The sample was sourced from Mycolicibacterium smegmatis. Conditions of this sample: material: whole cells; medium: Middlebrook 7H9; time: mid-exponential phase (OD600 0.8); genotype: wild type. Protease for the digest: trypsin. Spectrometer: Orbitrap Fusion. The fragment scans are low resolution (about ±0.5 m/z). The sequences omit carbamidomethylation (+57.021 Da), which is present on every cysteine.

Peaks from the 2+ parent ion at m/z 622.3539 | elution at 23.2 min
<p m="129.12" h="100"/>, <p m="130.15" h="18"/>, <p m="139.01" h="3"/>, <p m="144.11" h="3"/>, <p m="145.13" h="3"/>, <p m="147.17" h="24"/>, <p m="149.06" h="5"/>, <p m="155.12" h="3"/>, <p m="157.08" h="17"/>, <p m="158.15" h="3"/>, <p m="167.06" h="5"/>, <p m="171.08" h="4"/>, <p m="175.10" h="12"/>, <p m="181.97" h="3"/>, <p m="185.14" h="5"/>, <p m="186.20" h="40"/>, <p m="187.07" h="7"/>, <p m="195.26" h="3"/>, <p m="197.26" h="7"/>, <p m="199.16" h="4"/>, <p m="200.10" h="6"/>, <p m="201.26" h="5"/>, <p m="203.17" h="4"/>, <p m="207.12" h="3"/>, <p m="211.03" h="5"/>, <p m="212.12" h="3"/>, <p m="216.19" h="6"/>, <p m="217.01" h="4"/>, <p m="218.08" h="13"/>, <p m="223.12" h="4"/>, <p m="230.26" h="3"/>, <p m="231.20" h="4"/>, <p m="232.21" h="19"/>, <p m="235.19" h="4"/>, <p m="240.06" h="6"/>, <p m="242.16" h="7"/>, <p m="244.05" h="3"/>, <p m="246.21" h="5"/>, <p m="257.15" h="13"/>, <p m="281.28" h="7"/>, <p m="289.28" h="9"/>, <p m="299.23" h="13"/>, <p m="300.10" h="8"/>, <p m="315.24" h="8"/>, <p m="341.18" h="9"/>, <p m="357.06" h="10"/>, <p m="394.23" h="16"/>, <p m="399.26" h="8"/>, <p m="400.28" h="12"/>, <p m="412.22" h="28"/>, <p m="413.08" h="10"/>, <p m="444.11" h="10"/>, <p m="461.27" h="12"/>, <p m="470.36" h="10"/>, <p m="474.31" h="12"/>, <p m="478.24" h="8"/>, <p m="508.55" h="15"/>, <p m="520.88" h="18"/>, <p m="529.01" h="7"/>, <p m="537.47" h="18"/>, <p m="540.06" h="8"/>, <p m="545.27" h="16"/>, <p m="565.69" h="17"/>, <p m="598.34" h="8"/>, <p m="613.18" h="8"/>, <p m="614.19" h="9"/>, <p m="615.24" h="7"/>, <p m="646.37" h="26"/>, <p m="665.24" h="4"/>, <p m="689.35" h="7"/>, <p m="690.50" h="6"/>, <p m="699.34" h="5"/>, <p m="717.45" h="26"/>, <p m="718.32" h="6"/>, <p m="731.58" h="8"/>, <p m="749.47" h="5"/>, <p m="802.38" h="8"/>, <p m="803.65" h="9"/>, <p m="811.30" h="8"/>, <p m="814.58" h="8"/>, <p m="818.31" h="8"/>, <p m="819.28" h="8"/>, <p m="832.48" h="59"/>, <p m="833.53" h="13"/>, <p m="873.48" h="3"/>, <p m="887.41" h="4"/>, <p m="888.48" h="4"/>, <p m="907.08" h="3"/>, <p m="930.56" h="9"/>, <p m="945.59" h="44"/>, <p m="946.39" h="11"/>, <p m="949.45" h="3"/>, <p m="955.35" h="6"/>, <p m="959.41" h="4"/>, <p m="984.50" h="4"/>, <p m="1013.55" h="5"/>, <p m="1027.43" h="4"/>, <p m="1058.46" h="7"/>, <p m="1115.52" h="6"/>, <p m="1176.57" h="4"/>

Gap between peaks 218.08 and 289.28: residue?
With a residue mass of 71.04, alanine (A) matches the gap of 71.20.

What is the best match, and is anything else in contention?
1. LGKLDATAGQAAK (99%)

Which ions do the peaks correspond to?
129.12: y1-H2O, 147.17: y1, 171.08: b2, 218.08: y2, 281.28: b3-H2O, 289.28: y3, 299.23: b3, 394.23: b4-H2O, 399.26: y4-H2O, 400.28: y4-NH3, 412.22: b4, 413.08: b4 isotope, 474.31: y5, 478.24: b10++, 537.47: y11++, 545.27: y6, 598.34: b6, 613.18: precursor-H2O++, 646.37: y7, 717.45: y8, 718.32: y8 isotope, 832.48: y9, 833.53: y9 isotope, 945.59: y10, 946.39: y10 isotope

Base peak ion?
The peak at m/z 129.12 comes from y1-H2O, that is, the last residue (K), charge 1+ after loss of water.

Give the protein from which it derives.
3-hydroxybutyryl-CoA dehydrogenase (MSMEG_4116, A0QZR0), residues 62 to 74.

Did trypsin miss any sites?
Yes: after K3 (1 in all).